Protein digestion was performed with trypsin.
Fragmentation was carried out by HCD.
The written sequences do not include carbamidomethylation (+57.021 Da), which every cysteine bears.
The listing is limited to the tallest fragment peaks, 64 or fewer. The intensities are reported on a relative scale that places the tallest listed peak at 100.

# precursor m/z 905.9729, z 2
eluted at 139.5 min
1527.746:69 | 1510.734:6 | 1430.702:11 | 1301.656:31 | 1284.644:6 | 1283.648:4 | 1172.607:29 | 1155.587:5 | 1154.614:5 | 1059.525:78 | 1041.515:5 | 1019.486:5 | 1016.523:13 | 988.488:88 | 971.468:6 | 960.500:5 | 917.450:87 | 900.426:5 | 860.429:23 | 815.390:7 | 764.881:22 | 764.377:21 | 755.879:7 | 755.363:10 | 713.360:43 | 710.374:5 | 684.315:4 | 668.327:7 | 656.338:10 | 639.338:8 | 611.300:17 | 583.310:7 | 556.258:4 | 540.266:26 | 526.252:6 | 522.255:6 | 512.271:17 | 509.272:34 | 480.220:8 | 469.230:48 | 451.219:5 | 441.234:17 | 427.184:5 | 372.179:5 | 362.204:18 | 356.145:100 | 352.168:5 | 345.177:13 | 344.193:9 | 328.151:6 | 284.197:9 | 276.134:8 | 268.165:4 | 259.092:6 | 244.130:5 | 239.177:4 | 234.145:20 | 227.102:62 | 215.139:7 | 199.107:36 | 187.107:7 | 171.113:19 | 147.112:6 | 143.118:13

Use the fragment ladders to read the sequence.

Charge 2+ and m/z 905.9729 put the neutral mass of the precursor at 1809.931 Da.

Start at 19.018 (water plus a proton) and follow the y series from the C-terminus:
y1 147.112: +128.094 = K
y2 234.145: +87.033 = S
y3 362.204: +128.059 = Q
y4 509.272: +147.068 = F
y5 656.338: +147.066 = F
y6 713.360: +57.022 = G
y7 860.429: +147.069 = F
y8 917.450: +57.021 = G
y9 988.488: +71.038 = A
y10 1059.525: +71.037 = A
y11 1172.607: +113.082 = L/I
y12 1301.656: +129.049 = E
y13 1430.702: +129.046 = E
y14 1527.746: +97.044 = P
The gap from the last y ion to the whole peptide (MH+) is 283.19, which corresponds to an unread stretch

b ladder (N-terminus first), start = proton (1.007):
b2 171.113: +170.106 = a gap that may be A + V, or G + L/I (this step gives no order)
b3 284.197: +113.084 = L/I
b? 639.338: +355.141 = an unread stretch

Result: (170.106 Da)LPEELAAGFGFFQSK, incomplete where a mass is shown. Each L may be isoleucine.

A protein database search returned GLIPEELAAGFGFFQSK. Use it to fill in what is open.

GL accounts for the 170.106 gap (calc. 170.106).
Its calculated mass is 1809.930 Da, and the precursor gives 1809.931.

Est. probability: 0.99
Ions assigned:
  143.12 a2
  147.11 y1
  171.11 b2
  199.11 int. PE-CO
  227.10 int. PE
  234.15 y2
  259.09 int. EE
  276.13 int. FQ
  284.20 b3
  344.19 y3-H2O
  345.18 y3-NH3
  352.17 int. FGF
  356.15 int. PEE
  362.20 y3
  372.18 int. EEL
  469.23 int. IPEE
  509.27 y4
  540.27 int. PEELA
  611.30 int. PEELAA
  639.34 b6
  656.34 y5
  713.36 y6
  755.36 y14-H2O^2+
  764.38 y14^2+
  764.88 y14^2+ 13C
  860.43 y7
  900.43 y8-NH3
  917.45 y8
  971.47 y9-NH3
  988.49 y9
  1041.52 y10-H2O
  1059.53 y10
  1172.61 y11
  1283.65 y12-H2O
  1284.64 y12-H2O 13C
  1301.66 y12
  1430.70 y13
  1510.73 y14-NH3
  1527.75 y14